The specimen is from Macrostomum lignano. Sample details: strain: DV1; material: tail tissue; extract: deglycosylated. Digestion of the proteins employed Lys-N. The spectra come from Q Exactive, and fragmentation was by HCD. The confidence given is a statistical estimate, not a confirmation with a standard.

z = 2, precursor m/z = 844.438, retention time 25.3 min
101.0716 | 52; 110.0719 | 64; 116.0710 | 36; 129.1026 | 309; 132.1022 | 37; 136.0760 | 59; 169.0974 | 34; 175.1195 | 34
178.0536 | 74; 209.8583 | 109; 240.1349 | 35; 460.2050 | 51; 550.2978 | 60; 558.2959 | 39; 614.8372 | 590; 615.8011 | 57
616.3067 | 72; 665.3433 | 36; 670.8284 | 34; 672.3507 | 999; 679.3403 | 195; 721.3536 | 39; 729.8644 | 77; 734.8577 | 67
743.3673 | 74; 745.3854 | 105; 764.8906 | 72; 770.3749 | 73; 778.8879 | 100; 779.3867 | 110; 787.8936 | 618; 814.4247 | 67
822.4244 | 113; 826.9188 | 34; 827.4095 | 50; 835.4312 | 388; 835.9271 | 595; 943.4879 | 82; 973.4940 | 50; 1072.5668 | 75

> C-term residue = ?
L/I (leucine or isoleucine).

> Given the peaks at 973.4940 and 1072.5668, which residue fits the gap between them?
It works out to 99.0728, which fits valine (V) (residue mass 99.0684).

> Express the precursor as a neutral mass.
1686.861 Da, from (m/z − 1.00728) × 2.

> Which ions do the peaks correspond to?
132.1022  y1
745.3854  y6
973.4940  y8
1072.5668  y9
614.8372  y10(2+)
672.3507  y11(2+)
729.8644  y12(2+)
460.2050  b4
616.3067  b5
943.4879  b8
550.2978  b9(2+)
679.3403  b11(2+)
743.3673  b12(2+)
778.8879  b13(2+)
721.3536  y12-NH3(2+)
670.8284  b11-NH3(2+)
734.8577  b12-NH3(2+)
770.3749  b13-NH3(2+)
835.4312  precursor-H2O(2+)
835.9271  precursor-NH3(2+)
101.0716  Q immonium
779.3867  b13(2+)+i

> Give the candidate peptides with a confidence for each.
KTDDRVVEREEQAI - very strong

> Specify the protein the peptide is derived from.
Histidine kinase/HSP90-like ATPase domain-containing protein (BOX15_Mlig026879g2, A0A267DKT5), residues 50 to 63 (other genes whose proteins hold it: 6).

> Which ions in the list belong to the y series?
y1, y6, y8, y9, y10, y11 and y12.

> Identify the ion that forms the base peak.
m/z 672.3507 is y11(2+): the last 11 residues (DRVVEREEQAI), charge 2+.